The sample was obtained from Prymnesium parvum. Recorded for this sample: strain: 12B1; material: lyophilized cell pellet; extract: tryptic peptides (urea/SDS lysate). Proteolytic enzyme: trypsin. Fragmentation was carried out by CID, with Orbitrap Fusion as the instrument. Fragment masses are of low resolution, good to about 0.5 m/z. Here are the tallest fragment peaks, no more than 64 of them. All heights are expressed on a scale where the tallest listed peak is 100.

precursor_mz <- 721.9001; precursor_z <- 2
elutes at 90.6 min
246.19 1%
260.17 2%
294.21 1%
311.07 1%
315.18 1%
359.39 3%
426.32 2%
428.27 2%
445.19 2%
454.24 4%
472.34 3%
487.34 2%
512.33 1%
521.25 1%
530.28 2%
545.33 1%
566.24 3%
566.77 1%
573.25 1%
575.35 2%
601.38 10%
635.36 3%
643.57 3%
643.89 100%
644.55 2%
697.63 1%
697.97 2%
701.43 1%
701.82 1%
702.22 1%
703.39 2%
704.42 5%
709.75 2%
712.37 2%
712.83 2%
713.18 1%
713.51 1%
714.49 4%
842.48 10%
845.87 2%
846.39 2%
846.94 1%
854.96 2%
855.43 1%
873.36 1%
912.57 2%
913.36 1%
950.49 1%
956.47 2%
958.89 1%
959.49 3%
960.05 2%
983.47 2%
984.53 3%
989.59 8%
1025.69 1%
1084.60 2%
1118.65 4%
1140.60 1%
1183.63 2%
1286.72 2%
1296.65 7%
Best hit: GVPAEFQLNQVIK (99%)
Modified residues: none
Elemental formula: C66H107N17O19
Monoisotopic mass: 1441.7929 Da
Precursor error: -5.0 ppm
Explained intensity: 67%
Backbone bonds with an ion: 9 of 12
Protein: peptidylprolyl isomerase (AB1Y20_018642, A0AB34JSE2)
Position in protein: 98-110
Observed mass: 1441.786 Da
Stretches of unproven order: G1-V2, P3-A4, F6-Q7
Explained peaks:
246.19 1% (?)
260.17 2% (?)
294.21 1% (?)
311.07 1% (?)
315.18 1% (?)
359.39 3% (y3)
426.32 2% (?)
428.27 2% (?)
445.19 2% (?)
454.24 4% (b5)
472.34 3% (?)
487.34 2% (y4)
512.33 1% (?)
521.25 1% (?)
530.28 2% (?)
545.33 1% (?)
566.24 3% (?)
566.77 1% (?)
573.25 1% (?)
575.35 2% (?)
601.38 10% (y5)
635.36 3% (?)
643.57 3% (?)
643.89 100% (y11^2+)
644.55 2% (?)
697.63 1% (?)
697.97 2% (?)
701.43 1% (?)
701.82 1% (?)
702.22 1% (?)
703.39 2% (?)
704.42 5% (?)
709.75 2% (?)
712.37 2% (b7-NH3)
712.83 2% (?)
713.18 1% (?)
713.51 1% (?)
714.49 4% (y6)
842.48 10% (y7 or b8)
845.87 2% (?)
846.39 2% (?)
846.94 1% (?)
854.96 2% (?)
855.43 1% (?)
873.36 1% (?)
912.57 2% (?)
913.36 1% (?)
950.49 1% (?)
956.47 2% (b9)
958.89 1% (?)
959.49 3% (?)
960.05 2% (?)
983.47 2% (?)
984.53 3% (?)
989.59 8% (y8)
1025.69 1% (?)
1084.60 2% (b10)
1118.65 4% (y9)
1140.60 1% (?)
1183.63 2% (b11)
1286.72 2% (y11)
1296.65 7% (b12)